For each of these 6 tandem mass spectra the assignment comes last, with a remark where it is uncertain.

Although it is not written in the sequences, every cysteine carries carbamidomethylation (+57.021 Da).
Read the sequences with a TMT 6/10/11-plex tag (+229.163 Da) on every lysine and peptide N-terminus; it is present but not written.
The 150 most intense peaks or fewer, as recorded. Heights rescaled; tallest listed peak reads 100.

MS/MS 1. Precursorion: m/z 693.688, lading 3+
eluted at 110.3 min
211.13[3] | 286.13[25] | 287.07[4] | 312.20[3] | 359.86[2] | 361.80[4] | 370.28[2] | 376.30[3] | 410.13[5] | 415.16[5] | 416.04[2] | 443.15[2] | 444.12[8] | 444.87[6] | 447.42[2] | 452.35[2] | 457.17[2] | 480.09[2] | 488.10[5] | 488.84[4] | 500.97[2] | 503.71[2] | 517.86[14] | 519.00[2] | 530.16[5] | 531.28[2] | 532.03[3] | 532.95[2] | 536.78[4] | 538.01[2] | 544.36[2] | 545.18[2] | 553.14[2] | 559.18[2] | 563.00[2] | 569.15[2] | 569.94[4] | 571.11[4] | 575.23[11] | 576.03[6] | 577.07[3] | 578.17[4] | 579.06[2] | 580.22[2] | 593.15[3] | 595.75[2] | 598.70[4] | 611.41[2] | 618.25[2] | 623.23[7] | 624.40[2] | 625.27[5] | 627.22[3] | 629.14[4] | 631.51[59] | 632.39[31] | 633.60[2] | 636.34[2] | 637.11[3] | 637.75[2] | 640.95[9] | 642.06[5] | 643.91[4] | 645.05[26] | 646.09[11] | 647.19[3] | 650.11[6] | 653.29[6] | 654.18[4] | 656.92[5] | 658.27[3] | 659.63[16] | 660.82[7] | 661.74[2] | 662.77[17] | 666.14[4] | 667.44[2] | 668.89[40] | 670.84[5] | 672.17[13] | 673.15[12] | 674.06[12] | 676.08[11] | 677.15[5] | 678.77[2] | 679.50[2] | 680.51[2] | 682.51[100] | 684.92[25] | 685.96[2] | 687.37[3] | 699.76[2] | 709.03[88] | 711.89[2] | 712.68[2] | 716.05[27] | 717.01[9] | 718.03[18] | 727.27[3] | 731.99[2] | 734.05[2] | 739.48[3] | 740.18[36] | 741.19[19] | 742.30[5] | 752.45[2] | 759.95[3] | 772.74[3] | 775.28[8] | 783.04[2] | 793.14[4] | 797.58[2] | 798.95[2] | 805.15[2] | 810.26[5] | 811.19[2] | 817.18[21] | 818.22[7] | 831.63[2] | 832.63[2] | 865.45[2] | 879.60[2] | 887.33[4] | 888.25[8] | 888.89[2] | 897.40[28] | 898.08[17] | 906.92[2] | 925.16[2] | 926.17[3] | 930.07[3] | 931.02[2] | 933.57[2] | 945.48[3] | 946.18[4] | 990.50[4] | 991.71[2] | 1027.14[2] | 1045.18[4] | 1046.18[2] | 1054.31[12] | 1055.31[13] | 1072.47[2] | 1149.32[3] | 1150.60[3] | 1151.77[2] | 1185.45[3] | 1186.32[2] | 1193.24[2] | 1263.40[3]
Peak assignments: 286.13 y3, 517.86 b7²⁺, 530.16 y5, 531.28 y5 iso1, 575.23 b8²⁺, 631.51 b9²⁺, 640.95 b4, 645.05 y6, 646.09 y6 iso1, 682.51 b10²⁺, 709.03 b11-H2O²⁺, 716.05 y7, 717.01 y7 iso1, 718.03 b11²⁺, 740.18 b5, 741.19 b5 iso1, 775.28 b12²⁺, 817.18 y8, 818.22 y8 iso1, 887.33 b6, 888.25 b14-H2O²⁺, 897.40 b14²⁺, 1045.18 y10, 1046.18 y10 iso1, 1149.32 b8
Shortlist:
- VNPTVFFDITADDEPLG (90%)

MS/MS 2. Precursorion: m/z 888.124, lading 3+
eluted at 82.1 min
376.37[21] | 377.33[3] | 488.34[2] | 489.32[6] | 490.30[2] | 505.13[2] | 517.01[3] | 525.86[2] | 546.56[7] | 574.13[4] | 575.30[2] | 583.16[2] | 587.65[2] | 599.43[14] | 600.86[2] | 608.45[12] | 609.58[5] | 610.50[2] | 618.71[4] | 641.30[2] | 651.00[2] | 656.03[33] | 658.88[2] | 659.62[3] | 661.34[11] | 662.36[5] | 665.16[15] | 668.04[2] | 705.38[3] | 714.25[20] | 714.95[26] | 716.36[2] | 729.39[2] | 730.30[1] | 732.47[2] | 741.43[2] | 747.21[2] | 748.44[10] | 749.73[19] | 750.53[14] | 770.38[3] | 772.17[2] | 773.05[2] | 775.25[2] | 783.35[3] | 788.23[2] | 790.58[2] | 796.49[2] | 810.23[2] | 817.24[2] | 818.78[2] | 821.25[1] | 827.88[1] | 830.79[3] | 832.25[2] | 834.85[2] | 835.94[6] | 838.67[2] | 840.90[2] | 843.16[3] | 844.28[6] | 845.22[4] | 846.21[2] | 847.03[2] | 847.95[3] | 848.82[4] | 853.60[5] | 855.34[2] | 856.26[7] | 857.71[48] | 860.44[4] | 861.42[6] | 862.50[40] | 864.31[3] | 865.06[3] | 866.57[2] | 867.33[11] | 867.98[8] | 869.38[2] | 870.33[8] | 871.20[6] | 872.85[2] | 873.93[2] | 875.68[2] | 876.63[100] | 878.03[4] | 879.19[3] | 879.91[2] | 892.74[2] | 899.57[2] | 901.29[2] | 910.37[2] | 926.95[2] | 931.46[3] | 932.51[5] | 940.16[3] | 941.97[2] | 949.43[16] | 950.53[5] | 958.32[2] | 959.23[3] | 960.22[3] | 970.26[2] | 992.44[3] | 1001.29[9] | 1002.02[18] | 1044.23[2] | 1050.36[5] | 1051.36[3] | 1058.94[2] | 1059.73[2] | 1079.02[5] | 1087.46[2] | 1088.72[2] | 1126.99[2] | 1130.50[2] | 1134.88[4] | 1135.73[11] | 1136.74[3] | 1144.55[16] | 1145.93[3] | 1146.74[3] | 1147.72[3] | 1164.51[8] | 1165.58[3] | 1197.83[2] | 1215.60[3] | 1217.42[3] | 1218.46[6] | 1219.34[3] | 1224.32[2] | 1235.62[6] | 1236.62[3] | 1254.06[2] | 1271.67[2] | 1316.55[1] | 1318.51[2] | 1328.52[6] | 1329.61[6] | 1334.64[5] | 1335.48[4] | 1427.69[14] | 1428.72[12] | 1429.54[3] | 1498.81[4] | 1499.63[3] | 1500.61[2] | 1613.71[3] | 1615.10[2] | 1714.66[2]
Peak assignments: 376.37 y1, 377.33 y1 iso1, 489.32 y2, 490.30 y2 iso1, 608.45 b9²⁺, 656.03 b10-H2O²⁺, 661.34 y4, 662.36 y4 iso1, 665.16 b10²⁺, 714.25 b11²⁺, 748.44 y5, 749.73 b12²⁺, 770.38 b5, 857.71 b14²⁺, 862.50 y6, 931.46 y7-H2O, 932.51 y7-NH3, 949.43 y7, 950.53 y7 iso1, 1001.29 b17²⁺, 1087.46 b19²⁺, 1164.51 y9, 1165.58 y9 iso1, 1215.60 b9, 1235.62 y10, 1236.62 y10 iso1, 1334.64 y11, 1335.48 y11 iso1, 1427.69 b11, 1428.72 b11 iso1, 1498.81 b12, 1499.63 b12 iso1
Shortlist:
- APDQEETNTLVANTSNSN(+0.98)GLK (98%)

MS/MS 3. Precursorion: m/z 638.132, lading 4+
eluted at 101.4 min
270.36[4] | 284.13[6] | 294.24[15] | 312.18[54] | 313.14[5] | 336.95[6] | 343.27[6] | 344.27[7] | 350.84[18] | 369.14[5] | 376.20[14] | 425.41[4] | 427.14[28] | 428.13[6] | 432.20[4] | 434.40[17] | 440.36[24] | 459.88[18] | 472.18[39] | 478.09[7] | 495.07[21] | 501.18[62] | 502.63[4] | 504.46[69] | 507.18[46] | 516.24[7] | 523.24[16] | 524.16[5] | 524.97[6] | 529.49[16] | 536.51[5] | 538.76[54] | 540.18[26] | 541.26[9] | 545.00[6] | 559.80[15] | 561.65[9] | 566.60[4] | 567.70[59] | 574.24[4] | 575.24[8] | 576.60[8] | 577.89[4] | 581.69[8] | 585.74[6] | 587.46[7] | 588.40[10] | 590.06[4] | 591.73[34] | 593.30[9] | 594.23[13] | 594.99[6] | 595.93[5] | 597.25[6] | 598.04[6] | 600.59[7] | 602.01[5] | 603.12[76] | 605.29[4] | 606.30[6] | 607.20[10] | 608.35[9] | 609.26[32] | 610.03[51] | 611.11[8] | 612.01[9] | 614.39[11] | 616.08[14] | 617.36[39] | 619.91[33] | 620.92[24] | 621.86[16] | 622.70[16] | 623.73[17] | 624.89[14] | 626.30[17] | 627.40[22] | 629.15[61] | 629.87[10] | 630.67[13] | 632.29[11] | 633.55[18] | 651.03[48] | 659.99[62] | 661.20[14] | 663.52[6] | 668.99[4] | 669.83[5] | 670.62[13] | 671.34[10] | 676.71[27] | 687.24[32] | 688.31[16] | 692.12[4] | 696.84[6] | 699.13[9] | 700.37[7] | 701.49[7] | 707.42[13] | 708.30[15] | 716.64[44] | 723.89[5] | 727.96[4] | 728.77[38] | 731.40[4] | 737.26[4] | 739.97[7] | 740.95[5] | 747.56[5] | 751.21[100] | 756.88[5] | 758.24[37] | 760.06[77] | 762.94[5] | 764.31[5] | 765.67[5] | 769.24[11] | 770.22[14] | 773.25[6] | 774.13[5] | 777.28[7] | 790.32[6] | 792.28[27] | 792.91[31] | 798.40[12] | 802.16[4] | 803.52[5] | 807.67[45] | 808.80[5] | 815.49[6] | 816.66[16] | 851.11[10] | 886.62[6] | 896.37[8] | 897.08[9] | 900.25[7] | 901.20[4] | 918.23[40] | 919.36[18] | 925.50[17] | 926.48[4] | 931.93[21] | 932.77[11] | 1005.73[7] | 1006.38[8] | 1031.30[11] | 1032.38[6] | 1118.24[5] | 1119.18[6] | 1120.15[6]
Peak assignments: 312.18 y2, 350.84 b2²⁺, 427.14 y3, 428.13 y3 iso1, 504.46 b5²⁺, 540.18 y4, 541.26 y4 iso1, 559.80 y9²⁺, 587.46 b1, 609.26 b7²⁺, 617.36 y16³⁺, 659.99 b8²⁺, 687.24 y5, 688.31 y5 iso1, 716.64 b9²⁺, 758.24 y6, 760.06 b10²⁺, 816.66 b11²⁺, 896.37 b12²⁺, 918.23 y7, 919.36 y7 iso1, 925.50 y16²⁺, 931.93 b13²⁺, 1031.30 y8, 1032.38 y8 iso1
Shortlist:
- KLPPLPLTLSLCAFLN(+0.98)HR (98%)

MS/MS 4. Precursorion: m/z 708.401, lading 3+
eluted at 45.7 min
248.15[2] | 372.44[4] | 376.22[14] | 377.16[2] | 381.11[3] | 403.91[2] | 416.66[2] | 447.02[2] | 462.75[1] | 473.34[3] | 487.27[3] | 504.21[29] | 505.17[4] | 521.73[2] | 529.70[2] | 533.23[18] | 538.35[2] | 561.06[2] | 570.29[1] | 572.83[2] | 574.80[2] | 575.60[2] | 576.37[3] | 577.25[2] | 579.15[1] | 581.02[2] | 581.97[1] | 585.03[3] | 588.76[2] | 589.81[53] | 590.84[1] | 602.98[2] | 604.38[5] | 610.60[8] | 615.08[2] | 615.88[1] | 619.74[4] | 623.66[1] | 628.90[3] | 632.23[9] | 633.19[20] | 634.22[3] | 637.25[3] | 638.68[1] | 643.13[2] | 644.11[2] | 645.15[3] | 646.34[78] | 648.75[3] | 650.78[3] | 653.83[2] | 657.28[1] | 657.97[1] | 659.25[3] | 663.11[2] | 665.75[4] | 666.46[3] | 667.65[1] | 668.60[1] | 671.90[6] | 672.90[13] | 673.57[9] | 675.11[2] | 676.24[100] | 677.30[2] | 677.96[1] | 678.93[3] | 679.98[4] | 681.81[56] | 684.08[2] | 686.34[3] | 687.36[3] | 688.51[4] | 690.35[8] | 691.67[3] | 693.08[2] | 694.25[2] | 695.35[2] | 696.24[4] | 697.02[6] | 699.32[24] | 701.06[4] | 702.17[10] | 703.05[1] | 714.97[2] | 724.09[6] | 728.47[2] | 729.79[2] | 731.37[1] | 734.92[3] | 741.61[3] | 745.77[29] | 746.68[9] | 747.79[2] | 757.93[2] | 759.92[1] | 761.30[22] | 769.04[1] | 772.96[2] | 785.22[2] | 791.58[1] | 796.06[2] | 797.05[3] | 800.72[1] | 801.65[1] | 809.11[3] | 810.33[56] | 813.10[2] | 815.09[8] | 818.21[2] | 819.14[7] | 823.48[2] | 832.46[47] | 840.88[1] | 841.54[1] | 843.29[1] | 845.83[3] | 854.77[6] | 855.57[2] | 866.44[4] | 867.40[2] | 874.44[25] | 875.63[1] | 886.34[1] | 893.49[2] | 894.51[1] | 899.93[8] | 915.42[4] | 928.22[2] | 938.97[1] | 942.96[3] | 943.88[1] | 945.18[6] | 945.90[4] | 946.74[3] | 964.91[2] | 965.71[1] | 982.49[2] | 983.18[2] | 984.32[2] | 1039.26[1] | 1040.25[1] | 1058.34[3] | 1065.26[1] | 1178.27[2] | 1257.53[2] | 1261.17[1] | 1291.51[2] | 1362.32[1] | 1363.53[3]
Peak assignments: 376.22 y1, 377.16 y1 iso1, 504.21 y2, 505.17 y2 iso1, 529.70 y7²⁺, 533.23 b8²⁺, 589.81 b9²⁺, 632.23 b4-H2O, 633.19 y3, 634.22 y3 iso1, 646.34 b10²⁺, 672.90 y10²⁺ or b11-H2O²⁺, 681.81 b11²⁺, 745.77 b12²⁺, 761.30 y4, 810.33 b13²⁺, 832.46 y5, 874.44 b14²⁺, 893.49 b6, 894.51 b6 iso1
Shortlist:
- LVHAENGDLIAQEQK (99%)

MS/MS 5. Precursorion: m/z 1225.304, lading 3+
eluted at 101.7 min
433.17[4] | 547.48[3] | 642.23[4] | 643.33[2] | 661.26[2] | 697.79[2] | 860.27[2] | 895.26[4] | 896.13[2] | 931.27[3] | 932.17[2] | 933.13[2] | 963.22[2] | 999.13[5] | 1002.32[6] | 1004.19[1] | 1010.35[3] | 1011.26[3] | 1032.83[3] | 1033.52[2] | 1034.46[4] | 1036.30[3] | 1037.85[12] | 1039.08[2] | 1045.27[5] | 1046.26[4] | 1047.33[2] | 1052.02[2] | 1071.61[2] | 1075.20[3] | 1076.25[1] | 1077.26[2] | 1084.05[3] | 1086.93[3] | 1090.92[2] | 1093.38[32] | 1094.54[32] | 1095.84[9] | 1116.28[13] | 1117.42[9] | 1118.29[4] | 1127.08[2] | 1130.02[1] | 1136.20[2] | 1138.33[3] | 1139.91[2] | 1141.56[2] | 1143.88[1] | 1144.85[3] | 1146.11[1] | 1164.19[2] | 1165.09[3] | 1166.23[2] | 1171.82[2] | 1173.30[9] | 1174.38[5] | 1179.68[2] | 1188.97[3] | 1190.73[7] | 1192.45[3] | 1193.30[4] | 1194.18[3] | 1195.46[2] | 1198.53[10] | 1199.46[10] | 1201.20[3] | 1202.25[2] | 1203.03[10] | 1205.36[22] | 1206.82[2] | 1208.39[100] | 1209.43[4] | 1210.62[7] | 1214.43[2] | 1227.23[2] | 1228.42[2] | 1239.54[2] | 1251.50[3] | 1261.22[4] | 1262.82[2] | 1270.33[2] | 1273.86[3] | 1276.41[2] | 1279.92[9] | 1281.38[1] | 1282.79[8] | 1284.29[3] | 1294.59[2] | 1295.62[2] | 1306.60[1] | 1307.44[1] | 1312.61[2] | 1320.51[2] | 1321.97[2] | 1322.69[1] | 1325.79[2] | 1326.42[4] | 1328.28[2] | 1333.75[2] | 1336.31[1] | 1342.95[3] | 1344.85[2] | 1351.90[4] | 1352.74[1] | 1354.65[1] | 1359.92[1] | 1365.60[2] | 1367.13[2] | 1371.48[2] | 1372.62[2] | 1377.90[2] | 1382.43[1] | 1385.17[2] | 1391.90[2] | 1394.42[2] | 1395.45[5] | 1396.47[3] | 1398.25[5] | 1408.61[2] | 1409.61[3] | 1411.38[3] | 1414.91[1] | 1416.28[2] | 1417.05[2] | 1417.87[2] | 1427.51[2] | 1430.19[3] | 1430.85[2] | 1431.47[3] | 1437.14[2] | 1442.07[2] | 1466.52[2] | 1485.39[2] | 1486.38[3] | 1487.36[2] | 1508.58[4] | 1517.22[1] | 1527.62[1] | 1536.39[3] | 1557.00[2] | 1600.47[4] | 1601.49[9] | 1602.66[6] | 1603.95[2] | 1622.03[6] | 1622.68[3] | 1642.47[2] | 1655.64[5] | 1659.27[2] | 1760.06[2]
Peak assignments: 433.17 y2, 642.23 b4, 643.33 b4 iso1, 860.27 b6, 895.26 y6, 896.13 y6 iso1, 931.27 b7, 932.17 b7 iso1, 1037.85 y17²⁺, 1045.27 b8, 1046.26 b8 iso1, 1093.38 y8, 1116.28 b9, 1117.42 b9 iso1, 1173.30 b10, 1192.45 y9, 1203.03 y20²⁺, 1279.92 y22²⁺, 1394.42 y11, 1600.47 b14
Shortlist:
- EGLLSMANAGPNTN(+0.98)GSQFFITTVPTPHLDGK (55%)
- EGLLSMANAGPN(+0.98)TNGSQFFITTVPTPHLDGK (30%)
- EGLLSMAN(+0.98)AGPNTNGSQFFITTVPTPHLDGK (10%)
Same sequence; the site is what is uncertain.

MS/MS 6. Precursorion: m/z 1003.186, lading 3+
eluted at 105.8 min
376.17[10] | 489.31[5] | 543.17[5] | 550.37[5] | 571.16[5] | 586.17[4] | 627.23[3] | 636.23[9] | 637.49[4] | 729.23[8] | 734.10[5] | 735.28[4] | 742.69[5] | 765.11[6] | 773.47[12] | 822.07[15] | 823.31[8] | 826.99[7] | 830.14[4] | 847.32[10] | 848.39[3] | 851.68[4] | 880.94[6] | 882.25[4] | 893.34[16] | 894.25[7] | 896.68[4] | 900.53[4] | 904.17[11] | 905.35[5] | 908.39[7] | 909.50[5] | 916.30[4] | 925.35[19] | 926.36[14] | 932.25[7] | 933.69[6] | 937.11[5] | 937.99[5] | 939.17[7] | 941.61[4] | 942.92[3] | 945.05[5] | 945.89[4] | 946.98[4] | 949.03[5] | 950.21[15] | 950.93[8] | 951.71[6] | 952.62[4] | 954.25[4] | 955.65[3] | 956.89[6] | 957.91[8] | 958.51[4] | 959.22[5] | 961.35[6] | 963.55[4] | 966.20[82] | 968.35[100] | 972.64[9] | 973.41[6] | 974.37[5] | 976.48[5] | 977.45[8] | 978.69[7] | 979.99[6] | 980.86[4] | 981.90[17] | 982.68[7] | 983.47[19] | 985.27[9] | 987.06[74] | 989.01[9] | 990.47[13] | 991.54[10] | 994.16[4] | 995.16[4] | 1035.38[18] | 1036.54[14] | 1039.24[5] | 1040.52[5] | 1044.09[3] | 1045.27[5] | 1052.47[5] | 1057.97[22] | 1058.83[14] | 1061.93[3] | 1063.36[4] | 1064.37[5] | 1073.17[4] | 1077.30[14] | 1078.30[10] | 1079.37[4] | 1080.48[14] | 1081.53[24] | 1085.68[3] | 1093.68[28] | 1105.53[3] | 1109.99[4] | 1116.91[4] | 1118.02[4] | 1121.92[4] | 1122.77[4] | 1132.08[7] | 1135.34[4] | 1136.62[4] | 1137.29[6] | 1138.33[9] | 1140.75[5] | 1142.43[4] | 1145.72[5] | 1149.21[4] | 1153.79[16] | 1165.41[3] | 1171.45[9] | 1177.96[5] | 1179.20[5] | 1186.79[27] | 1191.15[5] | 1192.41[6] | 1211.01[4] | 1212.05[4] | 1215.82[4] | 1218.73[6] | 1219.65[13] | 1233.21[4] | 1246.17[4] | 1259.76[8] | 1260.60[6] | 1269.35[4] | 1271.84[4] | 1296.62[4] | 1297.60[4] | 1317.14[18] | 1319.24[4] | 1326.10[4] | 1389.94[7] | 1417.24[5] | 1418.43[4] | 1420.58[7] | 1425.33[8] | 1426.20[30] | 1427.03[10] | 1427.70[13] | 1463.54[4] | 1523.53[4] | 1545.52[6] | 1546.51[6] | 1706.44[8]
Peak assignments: none
Shortlist: not identified

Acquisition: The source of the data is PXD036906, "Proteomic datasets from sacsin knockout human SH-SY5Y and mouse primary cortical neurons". Taxon: Mus musculus. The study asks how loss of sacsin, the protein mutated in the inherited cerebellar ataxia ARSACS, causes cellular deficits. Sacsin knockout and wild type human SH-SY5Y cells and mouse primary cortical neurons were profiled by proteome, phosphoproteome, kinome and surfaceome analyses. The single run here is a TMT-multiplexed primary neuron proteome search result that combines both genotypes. Protein digestion was performed with trypsin. Peptides were fragmented with CID. Expect fragment mass errors of up to 0.5 m/z.